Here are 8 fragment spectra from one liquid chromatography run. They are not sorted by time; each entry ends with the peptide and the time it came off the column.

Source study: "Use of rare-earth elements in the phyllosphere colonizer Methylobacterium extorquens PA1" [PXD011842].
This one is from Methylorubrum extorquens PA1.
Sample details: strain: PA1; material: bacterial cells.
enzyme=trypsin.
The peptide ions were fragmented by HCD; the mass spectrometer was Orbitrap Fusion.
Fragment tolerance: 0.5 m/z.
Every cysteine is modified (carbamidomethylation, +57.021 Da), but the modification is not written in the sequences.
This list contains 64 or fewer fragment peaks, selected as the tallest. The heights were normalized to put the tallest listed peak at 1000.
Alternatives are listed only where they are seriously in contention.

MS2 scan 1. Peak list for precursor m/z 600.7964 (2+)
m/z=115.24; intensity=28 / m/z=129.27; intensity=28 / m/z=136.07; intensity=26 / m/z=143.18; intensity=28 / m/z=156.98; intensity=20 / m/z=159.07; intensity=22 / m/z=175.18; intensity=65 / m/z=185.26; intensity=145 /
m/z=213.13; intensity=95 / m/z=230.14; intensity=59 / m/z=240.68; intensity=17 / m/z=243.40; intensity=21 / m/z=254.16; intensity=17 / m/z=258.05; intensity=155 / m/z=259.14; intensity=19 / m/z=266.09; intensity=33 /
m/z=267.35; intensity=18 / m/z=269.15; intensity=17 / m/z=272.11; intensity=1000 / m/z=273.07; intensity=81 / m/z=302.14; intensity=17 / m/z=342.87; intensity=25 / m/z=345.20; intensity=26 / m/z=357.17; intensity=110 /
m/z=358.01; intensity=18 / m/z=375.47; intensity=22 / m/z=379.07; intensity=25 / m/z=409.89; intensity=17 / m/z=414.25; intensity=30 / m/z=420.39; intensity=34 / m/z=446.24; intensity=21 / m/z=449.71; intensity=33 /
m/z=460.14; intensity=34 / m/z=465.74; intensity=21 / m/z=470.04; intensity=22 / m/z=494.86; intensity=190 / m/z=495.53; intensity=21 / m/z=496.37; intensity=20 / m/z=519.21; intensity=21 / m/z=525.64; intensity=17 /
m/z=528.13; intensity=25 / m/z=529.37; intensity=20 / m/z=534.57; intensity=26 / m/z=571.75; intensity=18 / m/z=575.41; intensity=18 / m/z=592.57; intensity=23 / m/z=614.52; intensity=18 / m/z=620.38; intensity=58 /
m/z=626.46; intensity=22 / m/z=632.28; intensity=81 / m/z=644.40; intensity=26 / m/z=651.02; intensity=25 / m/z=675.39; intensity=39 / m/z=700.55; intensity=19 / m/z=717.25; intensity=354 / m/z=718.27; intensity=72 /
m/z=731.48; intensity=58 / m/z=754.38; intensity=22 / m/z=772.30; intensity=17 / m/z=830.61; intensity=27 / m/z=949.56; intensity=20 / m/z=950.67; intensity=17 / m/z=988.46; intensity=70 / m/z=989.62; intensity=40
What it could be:
  IVPCVGGMDPR - 0.99
Peak annotations:
m/z 175.18: y1 +R
m/z 272.11: y2 +P
m/z 632.28: y6
m/z 731.48: y7 +V
m/z 446.24: y8^2+ +C
m/z 988.46: y9 +P
m/z 494.86: y9^2+
m/z 213.13: b2 +IV
m/z 626.46: b6
m/z 357.17: y7-H2O^2+
m/z 185.26: a2
m/z 989.62: y9 isotope
Recorded at 46.4 min

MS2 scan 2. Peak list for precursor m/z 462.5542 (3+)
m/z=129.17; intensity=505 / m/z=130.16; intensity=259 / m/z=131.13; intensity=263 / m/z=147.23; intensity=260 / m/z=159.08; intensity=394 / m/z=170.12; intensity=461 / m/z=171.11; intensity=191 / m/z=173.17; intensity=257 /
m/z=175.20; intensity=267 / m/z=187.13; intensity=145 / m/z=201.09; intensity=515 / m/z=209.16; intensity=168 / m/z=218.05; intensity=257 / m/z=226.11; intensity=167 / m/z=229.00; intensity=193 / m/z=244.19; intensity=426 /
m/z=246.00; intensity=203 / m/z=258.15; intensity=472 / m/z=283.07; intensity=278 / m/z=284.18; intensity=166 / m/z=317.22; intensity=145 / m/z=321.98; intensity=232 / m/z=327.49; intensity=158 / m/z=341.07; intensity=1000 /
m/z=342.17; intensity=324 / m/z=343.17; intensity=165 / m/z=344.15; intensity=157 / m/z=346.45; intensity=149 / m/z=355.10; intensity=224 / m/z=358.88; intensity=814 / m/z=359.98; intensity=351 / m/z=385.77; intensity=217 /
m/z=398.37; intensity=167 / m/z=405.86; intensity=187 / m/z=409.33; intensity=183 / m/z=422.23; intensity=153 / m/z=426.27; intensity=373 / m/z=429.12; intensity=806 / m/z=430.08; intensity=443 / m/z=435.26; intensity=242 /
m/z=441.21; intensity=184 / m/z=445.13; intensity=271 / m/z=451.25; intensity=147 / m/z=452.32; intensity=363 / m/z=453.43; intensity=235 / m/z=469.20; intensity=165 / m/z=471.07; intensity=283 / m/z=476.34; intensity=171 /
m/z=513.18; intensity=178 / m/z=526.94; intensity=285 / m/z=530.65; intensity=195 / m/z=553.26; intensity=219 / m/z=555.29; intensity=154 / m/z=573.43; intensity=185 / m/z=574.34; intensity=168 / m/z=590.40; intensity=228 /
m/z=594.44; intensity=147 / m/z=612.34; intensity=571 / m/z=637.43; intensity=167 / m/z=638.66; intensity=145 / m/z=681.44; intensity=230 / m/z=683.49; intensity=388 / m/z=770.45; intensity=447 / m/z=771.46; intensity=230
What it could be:
  NMAEGLSAGEAAHK - 0.99
Peak annotations:
m/z 147.23: y1 +K
m/z 284.18: y2 +H
m/z 426.27: y4 +AA
m/z 555.29: y5 +E
m/z 612.34: y6 +G
m/z 683.49: y7 +A
m/z 770.45: y8 +S
m/z 385.77: y8^2+
m/z 471.07: y10^2+ +GL
m/z 317.22: b3 +NMA
m/z 129.17: y1-H2O
m/z 771.46: y8 isotope
Recorded at 23.4 min

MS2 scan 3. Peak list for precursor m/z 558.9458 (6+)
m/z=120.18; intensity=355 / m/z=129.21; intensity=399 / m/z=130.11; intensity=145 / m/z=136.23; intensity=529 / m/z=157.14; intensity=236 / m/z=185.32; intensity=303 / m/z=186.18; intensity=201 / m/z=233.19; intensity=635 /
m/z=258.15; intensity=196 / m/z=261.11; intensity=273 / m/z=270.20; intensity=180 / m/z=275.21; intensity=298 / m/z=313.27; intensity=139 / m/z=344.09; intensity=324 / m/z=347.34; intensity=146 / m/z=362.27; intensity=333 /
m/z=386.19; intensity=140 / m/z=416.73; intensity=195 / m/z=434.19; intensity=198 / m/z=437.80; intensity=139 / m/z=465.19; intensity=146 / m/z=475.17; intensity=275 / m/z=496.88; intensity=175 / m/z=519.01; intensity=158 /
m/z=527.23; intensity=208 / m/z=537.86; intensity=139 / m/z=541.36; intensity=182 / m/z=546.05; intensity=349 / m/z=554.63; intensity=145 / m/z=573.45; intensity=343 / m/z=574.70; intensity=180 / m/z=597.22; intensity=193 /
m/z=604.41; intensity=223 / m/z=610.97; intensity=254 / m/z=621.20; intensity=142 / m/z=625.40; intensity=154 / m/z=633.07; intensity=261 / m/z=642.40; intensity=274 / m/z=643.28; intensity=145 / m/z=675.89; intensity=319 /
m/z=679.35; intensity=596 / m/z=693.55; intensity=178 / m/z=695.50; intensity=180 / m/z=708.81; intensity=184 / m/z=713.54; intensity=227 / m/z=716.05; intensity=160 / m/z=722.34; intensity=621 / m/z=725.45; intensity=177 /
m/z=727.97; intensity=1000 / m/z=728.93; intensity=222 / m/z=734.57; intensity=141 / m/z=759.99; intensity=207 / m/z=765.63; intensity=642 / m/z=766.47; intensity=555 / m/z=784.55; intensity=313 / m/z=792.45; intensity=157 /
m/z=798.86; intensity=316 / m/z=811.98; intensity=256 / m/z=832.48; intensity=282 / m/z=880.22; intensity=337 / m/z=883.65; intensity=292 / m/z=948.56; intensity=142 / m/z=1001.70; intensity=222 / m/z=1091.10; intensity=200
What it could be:
  FITMYSNVVLGVEHHAFEEALEHYKEQK - 0.99
Peak annotations:
m/z 275.21: y2 +QK
m/z 695.50: y5 +YKE
m/z 832.48: y6 +H
m/z 416.73: y6^2+
m/z 537.86: y8^2+ +LE
m/z 573.45: y9^2+ +A
m/z 880.22: y14^2+
m/z 948.56: y15^2+ +H
m/z 675.89: y16^3+ +E
m/z 1091.10: y18^2+ +GV
m/z 727.97: y18^3+
m/z 765.63: y19^3+ +L
m/z 798.86: y20^3+ +V
m/z 261.11: b2 +FI
m/z 362.27: b3 +T
m/z 129.21: y1-H2O
m/z 258.15: y2-NH3
m/z 386.19: y3-H2O
m/z 725.45: b6-H2O
m/z 233.19: a2
m/z 120.18: immonium F
m/z 136.23: immonium Y
Recorded at 83.3 min

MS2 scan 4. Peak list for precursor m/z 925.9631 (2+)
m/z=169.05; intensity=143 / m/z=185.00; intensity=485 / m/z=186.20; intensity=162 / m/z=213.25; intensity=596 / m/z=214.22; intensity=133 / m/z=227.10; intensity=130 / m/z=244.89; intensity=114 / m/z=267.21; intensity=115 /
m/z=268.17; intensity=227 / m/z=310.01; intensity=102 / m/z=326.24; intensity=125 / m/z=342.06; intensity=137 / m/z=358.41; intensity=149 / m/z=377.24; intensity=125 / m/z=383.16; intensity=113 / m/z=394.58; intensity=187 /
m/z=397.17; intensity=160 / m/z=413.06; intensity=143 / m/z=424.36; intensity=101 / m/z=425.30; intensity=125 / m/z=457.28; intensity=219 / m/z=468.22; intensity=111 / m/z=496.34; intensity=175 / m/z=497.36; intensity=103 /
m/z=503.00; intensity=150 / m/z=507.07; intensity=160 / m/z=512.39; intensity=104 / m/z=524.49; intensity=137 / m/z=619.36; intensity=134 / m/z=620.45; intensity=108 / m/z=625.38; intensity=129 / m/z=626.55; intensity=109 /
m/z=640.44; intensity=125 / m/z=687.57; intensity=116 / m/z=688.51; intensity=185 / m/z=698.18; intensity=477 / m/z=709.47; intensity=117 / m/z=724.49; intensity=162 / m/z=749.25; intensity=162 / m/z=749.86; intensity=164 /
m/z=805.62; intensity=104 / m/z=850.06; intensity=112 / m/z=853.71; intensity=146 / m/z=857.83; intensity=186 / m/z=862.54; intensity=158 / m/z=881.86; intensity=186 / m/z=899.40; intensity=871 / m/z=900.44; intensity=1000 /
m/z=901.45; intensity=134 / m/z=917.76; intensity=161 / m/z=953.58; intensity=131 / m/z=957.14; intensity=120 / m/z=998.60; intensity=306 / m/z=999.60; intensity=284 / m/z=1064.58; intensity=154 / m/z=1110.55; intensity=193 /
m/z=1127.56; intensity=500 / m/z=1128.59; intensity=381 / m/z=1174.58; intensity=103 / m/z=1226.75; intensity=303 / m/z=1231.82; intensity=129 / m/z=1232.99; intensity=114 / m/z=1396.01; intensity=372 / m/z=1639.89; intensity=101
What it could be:
  VLEDPAVEVPDYVYSR - 0.99
Peak annotations:
m/z 425.30: y3 +YSR
m/z 524.49: y4 +V
m/z 899.40: y7 +PDY
m/z 998.60: y8 +V
m/z 1127.56: y9 +E
m/z 1226.75: y10 +V
m/z 698.18: y12^2+ +PA
m/z 213.25: b2 +VL
m/z 457.28: b4 +ED
m/z 625.38: b6 +PA
m/z 724.49: b7 +V
m/z 1110.55: y9-NH3
m/z 1128.59: y9 isotope
Recorded at 73.9 min

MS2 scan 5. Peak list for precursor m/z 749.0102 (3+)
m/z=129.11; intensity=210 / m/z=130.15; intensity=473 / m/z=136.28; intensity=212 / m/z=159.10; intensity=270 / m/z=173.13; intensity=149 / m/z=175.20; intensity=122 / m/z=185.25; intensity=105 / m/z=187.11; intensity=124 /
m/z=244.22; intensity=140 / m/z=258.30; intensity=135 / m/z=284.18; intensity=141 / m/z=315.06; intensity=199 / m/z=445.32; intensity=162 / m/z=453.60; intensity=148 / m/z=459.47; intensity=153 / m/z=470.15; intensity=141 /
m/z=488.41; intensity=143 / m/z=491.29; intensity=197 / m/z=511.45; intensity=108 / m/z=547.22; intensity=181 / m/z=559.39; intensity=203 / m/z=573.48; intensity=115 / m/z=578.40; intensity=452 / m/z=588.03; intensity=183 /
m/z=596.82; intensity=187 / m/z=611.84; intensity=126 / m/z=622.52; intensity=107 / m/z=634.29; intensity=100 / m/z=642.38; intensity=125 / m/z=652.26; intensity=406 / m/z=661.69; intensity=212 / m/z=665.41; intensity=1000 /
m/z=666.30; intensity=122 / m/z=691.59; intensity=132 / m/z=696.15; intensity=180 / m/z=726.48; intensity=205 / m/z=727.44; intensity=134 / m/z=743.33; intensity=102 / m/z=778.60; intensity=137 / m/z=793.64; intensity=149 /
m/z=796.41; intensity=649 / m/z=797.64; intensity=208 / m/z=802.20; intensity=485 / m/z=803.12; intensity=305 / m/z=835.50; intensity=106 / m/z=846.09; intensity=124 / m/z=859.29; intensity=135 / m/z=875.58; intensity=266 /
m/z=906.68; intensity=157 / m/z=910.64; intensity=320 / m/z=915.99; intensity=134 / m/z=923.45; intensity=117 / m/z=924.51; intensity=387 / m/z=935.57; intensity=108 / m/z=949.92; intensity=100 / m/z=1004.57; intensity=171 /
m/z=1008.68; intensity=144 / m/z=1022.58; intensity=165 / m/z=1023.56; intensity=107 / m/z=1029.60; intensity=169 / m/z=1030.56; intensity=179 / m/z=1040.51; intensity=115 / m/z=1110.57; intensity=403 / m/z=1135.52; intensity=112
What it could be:
  IHGTNEPWSIGEQMSSGCVR - 0.99
Peak annotations:
m/z 175.20: y1 +R
m/z 491.29: y4 +GCV
m/z 578.40: y5 +S
m/z 665.41: y6 +S
m/z 796.41: y7 +M
m/z 924.51: y8 +Q
m/z 1110.57: y10 +GE
m/z 935.57: b8
m/z 1022.58: b9 +S
m/z 596.82: b11^2+ +IG
m/z 661.69: b12^2+ +E
m/z 906.68: b17^2+
m/z 1004.57: b9-H2O
m/z 559.39: b10-H2O^2+
m/z 588.03: b11-H2O^2+
m/z 652.26: b6 or b12-H2O^2+
m/z 743.33: precursor-H2O^3+
m/z 159.10: immonium W
m/z 666.30: y6 isotope
m/z 1023.56: b9 isotope
Recorded at 54.2 min

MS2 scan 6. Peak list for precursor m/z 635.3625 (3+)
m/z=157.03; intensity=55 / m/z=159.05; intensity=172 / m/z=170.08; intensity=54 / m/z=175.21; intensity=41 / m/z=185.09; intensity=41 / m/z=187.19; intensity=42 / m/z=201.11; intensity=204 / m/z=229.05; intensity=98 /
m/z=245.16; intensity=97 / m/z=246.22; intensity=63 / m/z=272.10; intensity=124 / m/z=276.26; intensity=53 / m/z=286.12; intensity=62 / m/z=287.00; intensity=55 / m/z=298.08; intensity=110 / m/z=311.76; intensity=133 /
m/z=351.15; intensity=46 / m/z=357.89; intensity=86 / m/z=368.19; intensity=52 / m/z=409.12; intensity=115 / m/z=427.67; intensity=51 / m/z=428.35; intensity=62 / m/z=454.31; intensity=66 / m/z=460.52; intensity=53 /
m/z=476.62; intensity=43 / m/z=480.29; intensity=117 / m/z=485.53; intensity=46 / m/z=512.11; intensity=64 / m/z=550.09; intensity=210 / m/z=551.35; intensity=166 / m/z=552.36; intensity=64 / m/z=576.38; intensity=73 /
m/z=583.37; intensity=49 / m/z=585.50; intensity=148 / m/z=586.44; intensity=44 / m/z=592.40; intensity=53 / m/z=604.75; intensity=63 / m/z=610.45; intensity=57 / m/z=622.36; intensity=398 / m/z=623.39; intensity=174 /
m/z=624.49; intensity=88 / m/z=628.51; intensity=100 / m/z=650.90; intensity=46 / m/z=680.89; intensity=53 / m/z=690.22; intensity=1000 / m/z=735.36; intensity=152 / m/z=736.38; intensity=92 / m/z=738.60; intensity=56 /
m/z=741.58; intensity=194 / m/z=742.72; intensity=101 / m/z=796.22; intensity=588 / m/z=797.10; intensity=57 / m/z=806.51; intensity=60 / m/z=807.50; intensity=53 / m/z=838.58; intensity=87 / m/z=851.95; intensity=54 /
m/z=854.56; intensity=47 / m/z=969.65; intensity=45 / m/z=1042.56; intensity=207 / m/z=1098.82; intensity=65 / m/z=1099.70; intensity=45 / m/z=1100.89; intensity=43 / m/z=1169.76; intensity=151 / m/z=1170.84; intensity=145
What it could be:
  RALLSSILDEAIAAAHPR - 0.99
Peak annotations:
m/z 175.21: y1 +R
m/z 272.10: y2 +P
m/z 409.12: y3 +H
m/z 480.29: y4 +A
m/z 551.35: y5 +A
m/z 276.26: y5^2+
m/z 622.36: y6 +A
m/z 311.76: y6^2+
m/z 735.36: y7 +I
m/z 368.19: y7^2+
m/z 806.51: y8 +A
m/z 454.31: b4
m/z 628.51: b6 +SS
m/z 741.58: b7 +I
m/z 854.56: b8 +L
m/z 969.65: b9 +D
m/z 485.53: b9^2+
m/z 1098.82: b10 +E
m/z 550.09: b10^2+
m/z 1169.76: b11 +A
m/z 585.50: b11^2+
m/z 157.03: y1-H2O
m/z 610.45: b6-H2O
m/z 552.36: y5 isotope
m/z 623.39: y6 isotope
m/z 736.38: y7 isotope
m/z 742.72: b7 isotope
m/z 1099.70: b10 isotope
Recorded at 82.1 min

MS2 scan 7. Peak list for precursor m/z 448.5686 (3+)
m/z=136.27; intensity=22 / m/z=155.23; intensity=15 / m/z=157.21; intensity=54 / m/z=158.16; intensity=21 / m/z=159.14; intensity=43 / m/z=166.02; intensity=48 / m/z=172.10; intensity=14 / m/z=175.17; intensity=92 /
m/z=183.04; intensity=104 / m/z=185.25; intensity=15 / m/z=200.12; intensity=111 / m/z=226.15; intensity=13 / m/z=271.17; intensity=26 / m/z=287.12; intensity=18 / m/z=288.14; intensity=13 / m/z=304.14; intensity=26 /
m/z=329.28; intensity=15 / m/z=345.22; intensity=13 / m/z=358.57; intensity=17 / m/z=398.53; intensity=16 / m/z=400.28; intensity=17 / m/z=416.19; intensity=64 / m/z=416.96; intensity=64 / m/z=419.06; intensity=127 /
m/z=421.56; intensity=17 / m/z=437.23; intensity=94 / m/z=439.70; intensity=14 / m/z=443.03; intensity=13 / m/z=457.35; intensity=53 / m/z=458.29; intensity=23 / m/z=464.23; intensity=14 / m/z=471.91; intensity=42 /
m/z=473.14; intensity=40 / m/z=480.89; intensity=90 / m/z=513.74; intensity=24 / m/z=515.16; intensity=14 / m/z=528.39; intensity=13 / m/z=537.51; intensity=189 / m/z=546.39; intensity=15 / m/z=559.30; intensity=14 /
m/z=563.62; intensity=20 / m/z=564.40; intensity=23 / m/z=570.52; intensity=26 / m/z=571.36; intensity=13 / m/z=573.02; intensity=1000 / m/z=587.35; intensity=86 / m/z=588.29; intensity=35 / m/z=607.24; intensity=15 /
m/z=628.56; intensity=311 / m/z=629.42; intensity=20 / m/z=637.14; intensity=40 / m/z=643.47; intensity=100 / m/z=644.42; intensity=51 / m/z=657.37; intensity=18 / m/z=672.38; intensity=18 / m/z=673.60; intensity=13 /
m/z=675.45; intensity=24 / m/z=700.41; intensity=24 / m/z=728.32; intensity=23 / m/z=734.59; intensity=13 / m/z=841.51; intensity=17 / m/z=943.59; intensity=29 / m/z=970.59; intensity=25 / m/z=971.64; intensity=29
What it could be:
  AQAIEREEIER - 0.99
Peak annotations:
m/z 175.17: y1 +R
m/z 304.14: y2 +E
m/z 675.45: y5 +EEI
m/z 416.19: y6^2+ +R
m/z 480.89: y7^2+ +E
m/z 537.51: y8^2+ +I
m/z 573.02: y9^2+ +A
m/z 637.14: y10^2+ +Q
m/z 200.12: b2 +AQ
m/z 271.17: b3 +A
m/z 157.21: y1-H2O
m/z 419.06: y10-H2O^3+
m/z 183.04: b2-NH3
Recorded at 20.1 min

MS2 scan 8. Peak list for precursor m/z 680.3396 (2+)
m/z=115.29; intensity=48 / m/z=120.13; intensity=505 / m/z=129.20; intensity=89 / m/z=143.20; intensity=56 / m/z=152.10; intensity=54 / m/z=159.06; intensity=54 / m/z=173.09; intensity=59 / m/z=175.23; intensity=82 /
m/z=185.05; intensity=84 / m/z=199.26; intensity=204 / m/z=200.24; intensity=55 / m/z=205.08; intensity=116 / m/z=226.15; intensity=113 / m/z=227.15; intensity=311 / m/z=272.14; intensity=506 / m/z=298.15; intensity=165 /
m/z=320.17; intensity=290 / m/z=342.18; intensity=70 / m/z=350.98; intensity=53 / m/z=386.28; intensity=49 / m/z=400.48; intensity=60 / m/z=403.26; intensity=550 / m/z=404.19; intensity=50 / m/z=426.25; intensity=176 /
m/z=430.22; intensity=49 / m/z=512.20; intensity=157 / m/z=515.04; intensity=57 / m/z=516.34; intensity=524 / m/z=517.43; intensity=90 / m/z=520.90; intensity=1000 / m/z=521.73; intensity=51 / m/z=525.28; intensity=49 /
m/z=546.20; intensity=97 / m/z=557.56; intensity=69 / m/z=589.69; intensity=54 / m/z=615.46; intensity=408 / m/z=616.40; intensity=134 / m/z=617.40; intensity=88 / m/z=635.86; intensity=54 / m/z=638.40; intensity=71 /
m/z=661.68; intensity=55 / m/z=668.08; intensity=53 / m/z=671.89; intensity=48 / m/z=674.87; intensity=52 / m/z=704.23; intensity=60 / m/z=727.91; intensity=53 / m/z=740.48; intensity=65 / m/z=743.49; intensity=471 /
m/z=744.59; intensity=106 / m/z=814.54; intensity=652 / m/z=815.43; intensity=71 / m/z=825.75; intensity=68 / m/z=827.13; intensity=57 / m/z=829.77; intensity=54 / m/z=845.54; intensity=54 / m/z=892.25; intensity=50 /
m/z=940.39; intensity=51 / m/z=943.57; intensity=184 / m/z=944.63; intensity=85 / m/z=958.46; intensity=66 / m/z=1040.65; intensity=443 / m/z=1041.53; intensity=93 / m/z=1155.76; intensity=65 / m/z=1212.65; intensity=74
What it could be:
  FGDPEAQVLMPR - 0.99
Peak annotations:
m/z 175.23: y1 +R
m/z 272.14: y2 +P
m/z 403.26: y3 +M
m/z 516.34: y4 +L
m/z 615.46: y5 +V
m/z 743.49: y6 +Q
m/z 814.54: y7 +A
m/z 943.57: y8 +E
m/z 1040.65: y9 +P
m/z 520.90: y9^2+
m/z 1155.76: y10 +D
m/z 1212.65: y11 +G
m/z 205.08: b2 +FG
m/z 320.17: b3 +D
m/z 546.20: b5 +PE
m/z 386.28: y3-NH3
m/z 404.19: y3 isotope
m/z 517.43: y4 isotope
m/z 616.40: y5 isotope
m/z 744.59: y6 isotope
m/z 815.43: y7 isotope
m/z 944.63: y8 isotope
m/z 1041.53: y9 isotope
Recorded at 62.2 min